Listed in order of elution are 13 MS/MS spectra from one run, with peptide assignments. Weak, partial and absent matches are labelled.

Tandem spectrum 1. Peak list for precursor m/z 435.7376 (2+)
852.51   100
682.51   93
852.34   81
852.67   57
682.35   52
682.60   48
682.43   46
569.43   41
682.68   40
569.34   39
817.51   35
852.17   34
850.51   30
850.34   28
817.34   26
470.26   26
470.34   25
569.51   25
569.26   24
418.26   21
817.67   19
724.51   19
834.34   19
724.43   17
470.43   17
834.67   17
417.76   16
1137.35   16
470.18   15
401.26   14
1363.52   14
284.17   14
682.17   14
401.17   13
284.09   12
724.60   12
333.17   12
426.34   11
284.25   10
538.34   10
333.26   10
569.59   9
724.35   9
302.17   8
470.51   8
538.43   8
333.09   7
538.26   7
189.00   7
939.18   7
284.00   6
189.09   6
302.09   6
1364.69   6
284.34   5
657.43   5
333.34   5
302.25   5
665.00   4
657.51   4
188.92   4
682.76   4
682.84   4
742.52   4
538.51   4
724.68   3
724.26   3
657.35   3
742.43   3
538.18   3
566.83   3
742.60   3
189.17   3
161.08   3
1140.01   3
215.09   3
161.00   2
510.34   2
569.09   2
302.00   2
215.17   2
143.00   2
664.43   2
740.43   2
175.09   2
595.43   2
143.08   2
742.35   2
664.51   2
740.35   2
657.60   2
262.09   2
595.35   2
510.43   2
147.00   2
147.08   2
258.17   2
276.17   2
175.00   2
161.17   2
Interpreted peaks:
y2 276.17
y3 333.17
y4 470.26
y5 569.43
y6 682.51
b2 189.00
b3 302.17
b4 401.26
b5 538.34
b6 595.43
b7 724.51
y6-H2O 664.43
b3-H2O 284.17
a2 161.08
Suggested sequence: STLVHGEK (high, 90%)
Calculated mass: 869.4607 Da
Bonds covered: 6 of 7
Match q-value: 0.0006
Protein: Protein translocase subunit SecA (secA, Q6MUE3)
Location: 632-639
Measured neutral mass: 869.461 Da

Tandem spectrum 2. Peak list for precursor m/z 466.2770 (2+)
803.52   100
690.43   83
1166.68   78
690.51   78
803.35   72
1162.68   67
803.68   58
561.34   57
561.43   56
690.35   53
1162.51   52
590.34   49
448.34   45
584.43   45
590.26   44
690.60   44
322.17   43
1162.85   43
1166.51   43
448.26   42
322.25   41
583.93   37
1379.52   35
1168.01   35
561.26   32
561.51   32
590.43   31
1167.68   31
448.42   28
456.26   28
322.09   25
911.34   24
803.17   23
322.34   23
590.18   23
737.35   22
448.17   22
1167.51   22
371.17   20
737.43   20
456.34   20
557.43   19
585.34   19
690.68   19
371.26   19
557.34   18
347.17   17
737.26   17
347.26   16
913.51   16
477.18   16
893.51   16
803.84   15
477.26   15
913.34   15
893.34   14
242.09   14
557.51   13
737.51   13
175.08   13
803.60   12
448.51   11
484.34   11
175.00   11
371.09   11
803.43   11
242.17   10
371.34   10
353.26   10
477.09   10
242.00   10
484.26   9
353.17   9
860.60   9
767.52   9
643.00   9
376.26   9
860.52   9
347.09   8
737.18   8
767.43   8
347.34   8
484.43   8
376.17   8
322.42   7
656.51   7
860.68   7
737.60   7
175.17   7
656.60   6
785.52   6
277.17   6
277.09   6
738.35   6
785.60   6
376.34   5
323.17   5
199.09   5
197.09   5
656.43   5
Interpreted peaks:
y3 347.17
y4 448.34
y5 561.34
y6 690.43
y7 803.52
y8 860.60
b3 242.09
b4 371.17
b5 484.34
b4-H2O 353.26
b8-H2O 767.52
Suggested sequence: AGLEITSIK (high, 90%)
Calculated mass: 930.5386 Da
Bonds covered: 6 of 8
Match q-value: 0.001
Protein: Small ribosomal subunit protein uS11 (rpsK, Q6MSP8)
Location: 103-111
Measured neutral mass: 930.539 Da

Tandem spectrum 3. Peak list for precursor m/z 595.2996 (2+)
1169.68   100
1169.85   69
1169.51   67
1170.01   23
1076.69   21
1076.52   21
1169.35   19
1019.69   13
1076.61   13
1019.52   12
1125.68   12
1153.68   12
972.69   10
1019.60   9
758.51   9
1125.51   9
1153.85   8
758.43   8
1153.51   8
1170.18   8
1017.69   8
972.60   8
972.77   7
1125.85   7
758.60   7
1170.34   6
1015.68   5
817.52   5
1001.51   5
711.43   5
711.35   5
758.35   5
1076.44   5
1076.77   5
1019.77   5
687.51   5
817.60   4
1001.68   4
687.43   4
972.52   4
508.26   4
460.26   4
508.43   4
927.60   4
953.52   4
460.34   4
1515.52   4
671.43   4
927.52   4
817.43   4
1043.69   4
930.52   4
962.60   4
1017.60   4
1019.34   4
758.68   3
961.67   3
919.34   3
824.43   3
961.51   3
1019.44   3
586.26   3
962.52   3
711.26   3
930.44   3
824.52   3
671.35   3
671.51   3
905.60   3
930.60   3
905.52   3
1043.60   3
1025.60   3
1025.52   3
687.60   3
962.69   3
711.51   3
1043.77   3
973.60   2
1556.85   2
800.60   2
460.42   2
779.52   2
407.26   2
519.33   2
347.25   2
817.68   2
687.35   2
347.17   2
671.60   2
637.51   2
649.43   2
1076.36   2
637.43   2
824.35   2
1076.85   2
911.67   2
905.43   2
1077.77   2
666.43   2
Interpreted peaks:
y3 407.26
y4 508.26
y5 671.43
y6 758.51
y7 905.60
y8 962.60
y9 1019.69
y10 1076.69
b6 519.33
b9 930.52
b10 1043.69
y9-H2O 1001.51
b10-H2O 1025.60
Suggested sequence: IGGGM(ox)SYTFLK (high, 90%)
Calculated mass: 1188.5849 Da
Bonds covered: 10 of 10
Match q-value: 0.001
Protein: Phosphoglycerate kinase (pgk, P62415)
Location: 230-240
Measured neutral mass: 1188.585 Da

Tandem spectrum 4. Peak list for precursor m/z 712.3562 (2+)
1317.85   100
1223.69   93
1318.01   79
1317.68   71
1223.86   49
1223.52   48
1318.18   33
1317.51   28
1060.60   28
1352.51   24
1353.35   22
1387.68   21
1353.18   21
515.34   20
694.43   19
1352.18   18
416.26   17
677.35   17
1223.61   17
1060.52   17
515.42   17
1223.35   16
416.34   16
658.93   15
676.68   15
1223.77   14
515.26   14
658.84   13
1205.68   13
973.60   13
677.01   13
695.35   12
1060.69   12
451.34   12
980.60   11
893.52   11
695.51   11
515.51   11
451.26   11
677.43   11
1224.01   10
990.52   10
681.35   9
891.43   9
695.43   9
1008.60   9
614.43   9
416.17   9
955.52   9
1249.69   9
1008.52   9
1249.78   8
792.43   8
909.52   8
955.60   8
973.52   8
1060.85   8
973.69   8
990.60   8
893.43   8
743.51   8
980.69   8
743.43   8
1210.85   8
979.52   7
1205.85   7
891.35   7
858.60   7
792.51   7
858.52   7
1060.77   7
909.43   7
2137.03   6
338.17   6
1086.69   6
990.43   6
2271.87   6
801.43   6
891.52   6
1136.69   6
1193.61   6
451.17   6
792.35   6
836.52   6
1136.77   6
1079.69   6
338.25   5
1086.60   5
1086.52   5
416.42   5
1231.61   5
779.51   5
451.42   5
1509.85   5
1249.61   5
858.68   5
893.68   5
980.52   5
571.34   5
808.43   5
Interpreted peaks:
y3 416.26
y4 515.34
y5 614.43
y6 743.51
y7 858.60
y8 973.60
y9 1060.60
y10 1223.69
b4 451.34
b6 681.35
b8 909.52
b9 1008.60
b10 1136.69
b11 1249.69
y8-H2O 955.52
y10-H2O 1205.68
b7-H2O 792.43
b8-H2O 891.43
b9-H2O 990.52
b11-H2O 1231.61
Suggested sequence: SIYSDDEVVQLR (high, 90%)
Calculated mass: 1422.6991 Da
Bonds covered: 10 of 11
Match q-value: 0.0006
Protein: DNA-directed RNA polymerase subunit alpha (rpoA, Q6MSP9)
Location: 92-103
Measured neutral mass: 1422.698 Da

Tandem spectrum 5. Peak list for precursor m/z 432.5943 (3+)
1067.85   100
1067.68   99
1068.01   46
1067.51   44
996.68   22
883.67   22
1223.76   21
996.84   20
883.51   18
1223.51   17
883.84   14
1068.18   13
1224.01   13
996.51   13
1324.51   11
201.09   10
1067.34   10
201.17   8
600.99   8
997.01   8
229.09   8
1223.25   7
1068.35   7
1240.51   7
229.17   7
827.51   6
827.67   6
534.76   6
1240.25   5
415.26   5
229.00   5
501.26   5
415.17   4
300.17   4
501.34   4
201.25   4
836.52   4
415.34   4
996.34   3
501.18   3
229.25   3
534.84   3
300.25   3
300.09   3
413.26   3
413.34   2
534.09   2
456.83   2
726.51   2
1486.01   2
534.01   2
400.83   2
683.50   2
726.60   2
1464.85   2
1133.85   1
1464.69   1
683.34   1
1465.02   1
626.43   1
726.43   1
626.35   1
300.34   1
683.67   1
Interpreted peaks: none made
Suggested sequence: unassigned
Measured neutral mass: 1294.761 Da

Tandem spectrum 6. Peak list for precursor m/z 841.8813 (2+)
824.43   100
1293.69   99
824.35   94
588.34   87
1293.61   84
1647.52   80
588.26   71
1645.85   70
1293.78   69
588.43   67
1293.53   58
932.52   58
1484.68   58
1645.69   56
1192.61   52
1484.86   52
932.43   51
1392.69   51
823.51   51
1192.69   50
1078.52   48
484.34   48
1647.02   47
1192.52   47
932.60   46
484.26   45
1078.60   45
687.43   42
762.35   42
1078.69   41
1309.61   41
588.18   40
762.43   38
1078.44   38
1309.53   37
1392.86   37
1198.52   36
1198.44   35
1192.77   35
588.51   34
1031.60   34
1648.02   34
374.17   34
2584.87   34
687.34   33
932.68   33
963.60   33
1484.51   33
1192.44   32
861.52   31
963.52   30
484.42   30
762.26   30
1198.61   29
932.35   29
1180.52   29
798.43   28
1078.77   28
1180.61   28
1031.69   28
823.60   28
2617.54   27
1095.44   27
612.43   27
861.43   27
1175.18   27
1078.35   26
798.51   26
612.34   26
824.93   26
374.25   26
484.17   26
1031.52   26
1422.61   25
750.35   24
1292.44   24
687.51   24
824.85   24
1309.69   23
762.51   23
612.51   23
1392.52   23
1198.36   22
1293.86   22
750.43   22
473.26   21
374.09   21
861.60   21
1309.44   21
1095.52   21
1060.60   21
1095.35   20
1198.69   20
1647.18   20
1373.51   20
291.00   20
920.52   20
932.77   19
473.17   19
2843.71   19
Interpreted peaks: none made
Suggested sequence: none found
Measured neutral mass: 1681.748 Da

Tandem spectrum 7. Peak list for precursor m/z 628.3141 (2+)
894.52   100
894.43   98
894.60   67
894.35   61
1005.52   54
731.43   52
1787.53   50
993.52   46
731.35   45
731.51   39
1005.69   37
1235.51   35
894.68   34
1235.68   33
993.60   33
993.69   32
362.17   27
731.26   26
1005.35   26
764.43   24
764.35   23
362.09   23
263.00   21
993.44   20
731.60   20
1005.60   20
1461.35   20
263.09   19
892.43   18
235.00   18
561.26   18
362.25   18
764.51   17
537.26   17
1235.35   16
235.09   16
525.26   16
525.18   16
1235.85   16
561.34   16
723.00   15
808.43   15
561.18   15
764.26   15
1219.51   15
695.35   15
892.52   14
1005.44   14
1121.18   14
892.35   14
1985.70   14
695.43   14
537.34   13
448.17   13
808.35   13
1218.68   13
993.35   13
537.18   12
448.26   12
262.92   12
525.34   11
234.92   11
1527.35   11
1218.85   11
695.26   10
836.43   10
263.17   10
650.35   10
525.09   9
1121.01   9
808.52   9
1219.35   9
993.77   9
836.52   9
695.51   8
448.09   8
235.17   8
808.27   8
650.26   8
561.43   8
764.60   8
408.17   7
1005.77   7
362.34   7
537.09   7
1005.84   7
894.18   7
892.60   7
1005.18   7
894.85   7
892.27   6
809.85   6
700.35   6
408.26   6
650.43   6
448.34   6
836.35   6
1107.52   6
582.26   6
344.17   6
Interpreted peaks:
y4 448.17
y5 561.26
y7 731.43
y8 894.52
y9 993.52
b2 263.00
b3 362.17
b4 525.26
b5 582.26
b6 695.35
b7 808.43
b3-H2O 344.17
a2 235.00
Suggested sequence: DFVYGLIDDAK (moderate, 80%); something else (very low, 20%)
Measured neutral mass: 1254.614 Da

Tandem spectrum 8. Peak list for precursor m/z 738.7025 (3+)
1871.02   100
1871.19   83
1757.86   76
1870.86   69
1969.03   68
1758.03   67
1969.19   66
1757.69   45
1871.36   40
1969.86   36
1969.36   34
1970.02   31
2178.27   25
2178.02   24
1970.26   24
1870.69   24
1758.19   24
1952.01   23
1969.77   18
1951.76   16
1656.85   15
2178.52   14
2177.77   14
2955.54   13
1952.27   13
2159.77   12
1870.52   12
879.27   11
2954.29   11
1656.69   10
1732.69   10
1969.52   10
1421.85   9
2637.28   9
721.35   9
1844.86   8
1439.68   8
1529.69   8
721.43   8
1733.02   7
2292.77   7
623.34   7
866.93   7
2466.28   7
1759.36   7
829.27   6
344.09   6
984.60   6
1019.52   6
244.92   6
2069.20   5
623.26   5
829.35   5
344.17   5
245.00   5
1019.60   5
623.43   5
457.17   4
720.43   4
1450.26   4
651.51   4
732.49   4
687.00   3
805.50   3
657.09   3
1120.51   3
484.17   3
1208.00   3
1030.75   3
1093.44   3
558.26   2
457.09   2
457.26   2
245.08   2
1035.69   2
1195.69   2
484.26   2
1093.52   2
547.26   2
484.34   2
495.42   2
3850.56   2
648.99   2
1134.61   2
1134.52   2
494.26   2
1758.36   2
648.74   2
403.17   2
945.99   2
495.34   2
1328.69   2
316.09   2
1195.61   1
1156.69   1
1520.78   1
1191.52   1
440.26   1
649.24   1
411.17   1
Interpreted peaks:
y5 623.34
y11 2+ 651.51
y14 1656.85
y14 2+ 829.27
y15 1757.86
y15 2+ 879.27
y16 1871.02
y17 1969.86
b2 244.92
b3 344.09
b4 457.17
b5 558.26
b13 1520.78
y17-H2O 1952.01
Suggested sequence: DEVLTQNIISEYDAPEHIK (low, 50%); something else (low, 50%)
Measured neutral mass: 2213.086 Da

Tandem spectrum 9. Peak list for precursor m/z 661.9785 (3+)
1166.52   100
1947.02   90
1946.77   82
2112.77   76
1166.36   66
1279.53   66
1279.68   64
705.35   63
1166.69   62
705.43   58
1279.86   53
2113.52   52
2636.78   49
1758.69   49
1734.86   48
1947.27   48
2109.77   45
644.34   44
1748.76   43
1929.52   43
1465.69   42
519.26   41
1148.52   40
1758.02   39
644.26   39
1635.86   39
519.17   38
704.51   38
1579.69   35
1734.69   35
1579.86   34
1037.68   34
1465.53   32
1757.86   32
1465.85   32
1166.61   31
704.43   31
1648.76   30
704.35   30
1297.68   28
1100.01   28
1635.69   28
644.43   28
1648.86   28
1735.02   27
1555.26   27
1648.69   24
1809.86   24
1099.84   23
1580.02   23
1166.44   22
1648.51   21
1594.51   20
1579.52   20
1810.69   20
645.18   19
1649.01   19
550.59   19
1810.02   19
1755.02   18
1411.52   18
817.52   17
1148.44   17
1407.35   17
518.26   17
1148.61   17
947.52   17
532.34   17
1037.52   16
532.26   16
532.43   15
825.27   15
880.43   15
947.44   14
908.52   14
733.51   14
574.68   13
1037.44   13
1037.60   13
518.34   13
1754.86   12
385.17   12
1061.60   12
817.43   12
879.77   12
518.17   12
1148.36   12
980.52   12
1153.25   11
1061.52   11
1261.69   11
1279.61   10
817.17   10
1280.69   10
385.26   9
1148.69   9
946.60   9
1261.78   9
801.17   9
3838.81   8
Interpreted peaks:
y4 519.26
y5 705.35
y7 947.52
b9 1037.68
b10 1166.52
b11 1279.53
b12 1465.69
b12 2+ 733.51
b13 1579.69
b15 1809.86
b10-H2O 1148.52
b10-H2O 2+ 574.68
b11-H2O 1261.69
a7 825.27
Suggested sequence: EGWVEHDAIEIWNTQ(deam)R (very low, 25%); EGWVEHDAIEIWN(deam)TQR (very low, 15%); something else (low, 60%)
Too few site-determining ions to place the modification firmly.
Measured neutral mass: 1982.914 Da

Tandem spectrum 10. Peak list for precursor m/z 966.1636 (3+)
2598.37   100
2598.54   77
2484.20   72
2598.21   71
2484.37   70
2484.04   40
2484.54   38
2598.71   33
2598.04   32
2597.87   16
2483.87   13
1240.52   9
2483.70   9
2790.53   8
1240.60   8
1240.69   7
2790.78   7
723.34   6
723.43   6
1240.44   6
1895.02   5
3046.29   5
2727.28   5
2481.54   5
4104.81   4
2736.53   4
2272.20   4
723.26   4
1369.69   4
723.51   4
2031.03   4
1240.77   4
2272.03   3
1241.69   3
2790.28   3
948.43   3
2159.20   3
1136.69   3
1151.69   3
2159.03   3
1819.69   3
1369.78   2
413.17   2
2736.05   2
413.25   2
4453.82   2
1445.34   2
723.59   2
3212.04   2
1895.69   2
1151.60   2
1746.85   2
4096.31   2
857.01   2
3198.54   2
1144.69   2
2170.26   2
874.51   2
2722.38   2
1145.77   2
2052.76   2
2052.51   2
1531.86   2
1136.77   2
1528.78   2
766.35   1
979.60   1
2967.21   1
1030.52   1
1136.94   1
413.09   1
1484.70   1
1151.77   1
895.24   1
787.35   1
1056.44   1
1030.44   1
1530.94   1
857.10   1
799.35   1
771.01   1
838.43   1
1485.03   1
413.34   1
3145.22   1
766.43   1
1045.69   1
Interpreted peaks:
y8 1030.52
y10 1240.52
y12 1531.86
y17 2031.03
y18 2159.20
y19 2272.20
y19 2+ 1136.69
y21 2484.20
y22 2598.37
b3 413.17
b8 979.60
b10 1151.69
b13 1528.78
b23 2722.38
Suggested sequence: (cam)-LKNPDIQIGDTIYKPIEFSEEFSR (moderate, 70%); something else (very low, 30%)
Measured neutral mass: 2895.469 Da

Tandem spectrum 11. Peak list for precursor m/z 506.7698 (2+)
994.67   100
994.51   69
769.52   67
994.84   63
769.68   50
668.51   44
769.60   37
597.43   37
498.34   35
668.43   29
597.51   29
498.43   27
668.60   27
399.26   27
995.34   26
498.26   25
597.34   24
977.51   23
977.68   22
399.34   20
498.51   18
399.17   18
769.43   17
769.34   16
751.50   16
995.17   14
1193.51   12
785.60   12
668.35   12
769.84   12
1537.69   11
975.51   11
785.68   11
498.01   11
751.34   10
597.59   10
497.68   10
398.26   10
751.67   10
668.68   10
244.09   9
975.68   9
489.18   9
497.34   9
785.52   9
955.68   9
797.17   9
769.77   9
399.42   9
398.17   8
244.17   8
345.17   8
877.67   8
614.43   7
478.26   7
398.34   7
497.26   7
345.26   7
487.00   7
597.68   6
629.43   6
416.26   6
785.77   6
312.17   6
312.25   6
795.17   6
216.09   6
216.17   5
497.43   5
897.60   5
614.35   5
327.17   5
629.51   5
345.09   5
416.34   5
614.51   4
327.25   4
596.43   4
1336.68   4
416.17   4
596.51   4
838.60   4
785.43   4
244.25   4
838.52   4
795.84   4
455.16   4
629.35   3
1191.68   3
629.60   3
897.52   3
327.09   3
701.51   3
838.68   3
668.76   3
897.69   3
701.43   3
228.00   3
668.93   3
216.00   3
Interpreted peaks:
y2 312.17
y3 399.26
y4 498.34
y5 597.43
y6 668.51
y7 769.52
y8 955.68
b2 244.09
b3 345.17
b4 416.26
b6 614.43
b7 701.51
b8 838.60
y7-H2O 751.50
b3-H2O 327.17
b4-H2O 398.26
b5-H2O 497.34
b6-H2O 596.43
a2 216.09
p-H2O 2+ 498.01
Suggested sequence: GWTAVVSHR (high, 90%)
Calculated mass: 1011.5250 Da
Bonds covered: 8 of 8
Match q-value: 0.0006
Protein: Enolase (eno, Q6MTZ2)
Location: 381-389
Measured neutral mass: 1011.525 Da

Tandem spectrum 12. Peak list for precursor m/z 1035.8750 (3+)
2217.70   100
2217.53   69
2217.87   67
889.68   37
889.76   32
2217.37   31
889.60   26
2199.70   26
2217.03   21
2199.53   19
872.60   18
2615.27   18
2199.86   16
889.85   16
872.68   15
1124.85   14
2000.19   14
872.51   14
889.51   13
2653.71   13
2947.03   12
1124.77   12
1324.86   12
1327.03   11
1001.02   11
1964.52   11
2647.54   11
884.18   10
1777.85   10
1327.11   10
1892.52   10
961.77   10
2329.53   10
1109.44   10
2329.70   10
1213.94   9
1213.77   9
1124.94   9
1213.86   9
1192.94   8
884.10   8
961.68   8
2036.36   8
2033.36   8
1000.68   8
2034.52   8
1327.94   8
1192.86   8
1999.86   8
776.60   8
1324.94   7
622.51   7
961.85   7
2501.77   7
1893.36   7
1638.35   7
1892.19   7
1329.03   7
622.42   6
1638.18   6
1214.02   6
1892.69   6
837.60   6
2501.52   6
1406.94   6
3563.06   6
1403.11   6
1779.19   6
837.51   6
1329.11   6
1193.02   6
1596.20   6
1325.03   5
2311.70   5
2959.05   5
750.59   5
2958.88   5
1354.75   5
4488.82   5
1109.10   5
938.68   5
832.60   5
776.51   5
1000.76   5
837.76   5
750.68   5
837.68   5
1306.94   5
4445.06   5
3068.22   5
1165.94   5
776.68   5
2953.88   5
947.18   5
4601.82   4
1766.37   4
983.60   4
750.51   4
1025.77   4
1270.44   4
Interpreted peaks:
y6 622.51
y7 750.59
y8 837.60
y9 938.68
y10 1025.77
y11 1124.85
y13 1324.86
y19 2+ 947.18
y22 2217.53
y22 2+ 1109.44
y23 2+ 1165.94
b7 776.60
b8 889.68
b11 1213.94
b12 1327.03
y13-H2O 1306.94
b8-NH3 872.60
Suggested sequence: VYAQANEIPQVLN(deam)GLGISIVSTSQGIM(ox)TGK (moderate, 70%); something else (very low, 30%)
Measured neutral mass: 3104.603 Da

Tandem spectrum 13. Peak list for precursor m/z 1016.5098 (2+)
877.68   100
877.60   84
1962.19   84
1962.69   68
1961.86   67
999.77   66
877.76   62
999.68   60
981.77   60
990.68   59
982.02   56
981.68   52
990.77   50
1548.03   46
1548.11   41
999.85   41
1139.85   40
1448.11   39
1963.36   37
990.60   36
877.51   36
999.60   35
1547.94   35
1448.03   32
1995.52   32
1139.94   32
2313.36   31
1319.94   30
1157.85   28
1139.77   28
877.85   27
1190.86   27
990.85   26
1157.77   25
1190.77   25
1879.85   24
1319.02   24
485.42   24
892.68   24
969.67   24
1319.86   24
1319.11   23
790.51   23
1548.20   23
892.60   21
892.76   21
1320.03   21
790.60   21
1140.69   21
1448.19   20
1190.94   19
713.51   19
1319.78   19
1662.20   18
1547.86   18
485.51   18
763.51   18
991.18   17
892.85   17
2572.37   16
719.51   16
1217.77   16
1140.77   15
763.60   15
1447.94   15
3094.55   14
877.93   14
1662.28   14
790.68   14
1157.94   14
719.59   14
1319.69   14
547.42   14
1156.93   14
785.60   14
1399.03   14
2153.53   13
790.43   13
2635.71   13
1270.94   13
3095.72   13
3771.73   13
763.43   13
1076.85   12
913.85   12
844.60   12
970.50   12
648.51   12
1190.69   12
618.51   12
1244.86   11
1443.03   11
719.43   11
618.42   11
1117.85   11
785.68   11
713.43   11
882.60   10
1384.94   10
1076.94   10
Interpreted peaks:
y4 485.42
y5 648.51
y6 763.51
y7 892.68
y9 1076.85
y11 1319.94
b6 713.51
b12 1384.94
b13 1548.03
Suggested sequence: DEIELIDQAIEDYPLQK (low, 60%); something else (low, 40%)
Measured neutral mass: 2031.005 Da

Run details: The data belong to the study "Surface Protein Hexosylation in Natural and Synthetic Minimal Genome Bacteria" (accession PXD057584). Organisms in this study: Mycoplasmoides genitalium G37 and Mycoplasma mycoides subsp. capri str. GM12. Sample details: strain: JCVI-Syn3A; material: membrane-enriched cell fraction; genotype: synthetic minimal genome; medium: SP4 medium with 3 mg/mL maltose; time: stationary phase; extract: trypsin/Lys-C digest, C18 cleanup. Proteolysis was carried out with trypsin. The instrument was LTQ Orbitrap Velos Pro. Fragments were measured at unit resolution, so match them within 0.5 m/z.